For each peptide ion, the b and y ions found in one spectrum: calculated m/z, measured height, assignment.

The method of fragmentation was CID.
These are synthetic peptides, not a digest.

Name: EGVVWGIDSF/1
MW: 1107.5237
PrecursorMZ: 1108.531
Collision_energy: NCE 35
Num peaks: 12
385.208 2 b4+
481.229 1 y4+
538.251 3 y5+
571.287 21 b5+
628.309 11 b6+
724.330 100 y6+
741.393 58 b7+
823.398 24 y7+
856.420 26 b8+
922.467 3 y8+
943.452 42 b9+
979.488 1 y9+

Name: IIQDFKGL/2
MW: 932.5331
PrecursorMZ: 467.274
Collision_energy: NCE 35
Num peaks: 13
189.123 3 y2+
227.175 35 b2+
317.218 3 y3+
354.190 31 y6++
355.234 12 b3+
401.727 7 b7++
410.732 7 y7++
579.314 24 y5+
617.329 3 b5+
707.372 100 y6+
745.424 4 b6+
802.446 3 b7+
820.456 3 y7+

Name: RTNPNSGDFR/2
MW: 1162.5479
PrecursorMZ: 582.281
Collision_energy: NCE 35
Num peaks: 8
175.119 2 y1+
322.187 100 y2+
372.199 2 b3+
504.231 7 y9++
792.363 2 y7+
842.375 94 b8+
989.444 2 b9+
1007.454 1 y9+

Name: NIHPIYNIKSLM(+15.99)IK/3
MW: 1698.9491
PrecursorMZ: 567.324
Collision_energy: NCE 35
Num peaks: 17
183.100 1 b3++
228.134 2 b2+
365.193 11 b3+
368.225 2 y6++
407.232 2 y3+
481.789 2 y8++
520.316 2 y4+
607.348 10 y5+
619.862 2 y10++
668.389 100 y11++
720.887 2 b12++
735.443 5 y6+
736.918 54 y12++
738.393 11 b6+
777.429 2 b13++
852.436 2 b7+
965.520 4 b8+

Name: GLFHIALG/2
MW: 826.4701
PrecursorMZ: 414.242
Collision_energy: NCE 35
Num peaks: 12
171.113 3 b2+
189.123 14 y2+
260.160 1 y3+
320.184 4 b6++
373.245 1 y4+
376.726 100 b7++
385.732 1 y7++
455.240 2 b4+
568.324 5 b5+
639.361 41 b6+
657.372 11 y6+
752.445 15 b7+

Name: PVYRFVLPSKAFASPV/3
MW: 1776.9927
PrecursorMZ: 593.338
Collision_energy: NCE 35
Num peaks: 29
197.128 1 b2+
215.139 22 y2+
302.171 4 y3+
332.184 2 b5++
381.719 17 b6++
438.261 37 b7++
452.250 27 y9++
486.787 5 b8++
508.792 6 y10++
516.293 8 b4+
520.277 2 y5+
530.303 2 b9++
558.327 1 y11++
629.869 2 b11++
663.361 2 b5+
703.403 5 b12++
709.911 1 y13++
719.409 2 y7+
738.922 14 b13++
762.430 23 b6+
782.438 100 b14++
791.443 18 y14++
806.441 3 y8+
830.964 10 b15++
840.977 4 y15++
875.514 62 b7+
903.493 36 y9+
972.567 2 b8+
1016.578 2 y10+

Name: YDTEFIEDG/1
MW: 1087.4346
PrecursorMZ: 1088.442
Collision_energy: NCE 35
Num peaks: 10
380.145 3 b3+
433.193 2 y4+
509.188 5 b4+
580.261 11 y5+
656.256 29 b5+
709.304 3 y6+
769.340 80 b6+
810.352 7 y7+
898.383 72 b7+
1013.410 100 b8+

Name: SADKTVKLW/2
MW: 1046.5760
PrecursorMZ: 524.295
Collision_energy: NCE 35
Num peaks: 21
159.076 15 b2+
201.603 9 b4++
205.097 96 y1+
273.176 4 y4++
274.103 15 b3+
318.181 100 y2+
365.708 2 b7++
387.747 28 y6++
402.198 26 b4+
422.250 74 b8++
445.261 64 y7++
446.276 30 y3+
480.779 32 y8++
503.246 23 b5+
545.345 19 y4+
602.314 49 b6+
646.392 83 y5+
730.409 45 b7+
774.487 19 y6+
843.493 100 b8+
889.514 17 y7+

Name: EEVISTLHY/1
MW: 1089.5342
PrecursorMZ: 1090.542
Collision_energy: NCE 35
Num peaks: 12
319.140 15 y2+
358.161 4 b3+
432.224 13 y3+
471.245 9 b4+
533.272 10 y4+
620.304 29 y5+
659.325 9 b6+
733.388 16 y6+
772.409 11 b7+
832.456 20 y7+
909.468 100 b8+
961.499 4 y8+

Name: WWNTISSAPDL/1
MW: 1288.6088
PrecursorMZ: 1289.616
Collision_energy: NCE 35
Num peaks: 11
487.209 4 b3+
588.257 4 b4+
589.283 4 y6+
701.341 22 b5+
702.367 4 y7+
788.373 9 b6+
803.415 4 y8+
875.405 11 b7+
917.457 4 y9+
946.442 100 b8+
1158.521 15 b10+

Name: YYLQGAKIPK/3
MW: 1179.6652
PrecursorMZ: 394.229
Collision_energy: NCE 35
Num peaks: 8
147.113 2 y1+
244.166 2 y2+
307.205 2 y6++
327.134 11 b2+
371.235 6 y7++
427.777 100 y8++
509.308 48 y9++
613.403 6 y6+

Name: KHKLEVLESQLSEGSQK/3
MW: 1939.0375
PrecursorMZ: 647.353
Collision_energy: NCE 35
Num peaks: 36
266.161 4 b2+
362.203 6 y3+
368.229 3 b6++
374.695 1 y7++
394.256 2 b3+
419.225 15 y4+
424.771 19 b7++
482.241 5 y9++
489.293 32 b8++
507.340 2 b4+
532.809 11 b9++
546.762 3 y10++
548.267 15 y5+
596.838 52 b10++
603.304 6 y11++
635.299 100 y6+
636.383 39 b5+
653.380 3 b11++
696.896 10 b12++
717.360 2 y13++
735.451 9 b6+
748.384 44 y7+
761.417 22 b13++
773.902 1 y14++
789.928 13 b14++
833.444 8 b15++
837.949 6 y15++
848.535 10 b7+
876.442 11 y8+
897.473 33 b16++
906.479 80 y16++
963.474 22 y9+
977.578 10 b8+
1064.610 4 b9+
1092.517 9 y10+
1205.601 2 y11+